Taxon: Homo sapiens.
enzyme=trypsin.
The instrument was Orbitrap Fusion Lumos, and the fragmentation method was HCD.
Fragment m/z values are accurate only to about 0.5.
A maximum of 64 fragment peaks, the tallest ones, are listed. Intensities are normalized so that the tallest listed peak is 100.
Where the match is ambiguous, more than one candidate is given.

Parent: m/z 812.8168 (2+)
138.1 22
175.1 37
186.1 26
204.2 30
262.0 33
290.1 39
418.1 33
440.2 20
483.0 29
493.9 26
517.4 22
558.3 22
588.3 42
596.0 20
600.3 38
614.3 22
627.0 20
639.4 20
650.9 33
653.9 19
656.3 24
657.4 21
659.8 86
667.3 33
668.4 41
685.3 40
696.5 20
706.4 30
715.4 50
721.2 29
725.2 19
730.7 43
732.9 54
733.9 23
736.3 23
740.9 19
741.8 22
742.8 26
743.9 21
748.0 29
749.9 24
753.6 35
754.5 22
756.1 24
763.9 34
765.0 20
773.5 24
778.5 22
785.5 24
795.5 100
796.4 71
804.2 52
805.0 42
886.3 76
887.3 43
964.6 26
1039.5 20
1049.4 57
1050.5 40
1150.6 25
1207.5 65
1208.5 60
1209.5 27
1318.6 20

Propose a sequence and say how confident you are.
{"C[+57.0215]EQGTYGNDC[+57.0215]HQR": "99%"}

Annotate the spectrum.
y1	175.1
a2	262.0
b2	290.1
b3	418.1
y3	440.2
b5-H2O	558.3
y4	600.3
y11^2	668.4
y5	715.4
b6-H2O	721.2
y12^2	732.9
parent-H2O^2	804.2
y7	886.3
y7 iso1	887.3
y8	1049.4
y8 iso1	1050.5
y9	1150.6
y10	1207.5
y10 iso1	1208.5

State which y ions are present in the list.
y1, y3, y4, y5, y7, y8, y9, y10, y11 and y12.

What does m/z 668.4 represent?
The ion y11^2 accounts for m/z 668.4: the last 11 residues (QGTYGNDCHQR), charge 2+.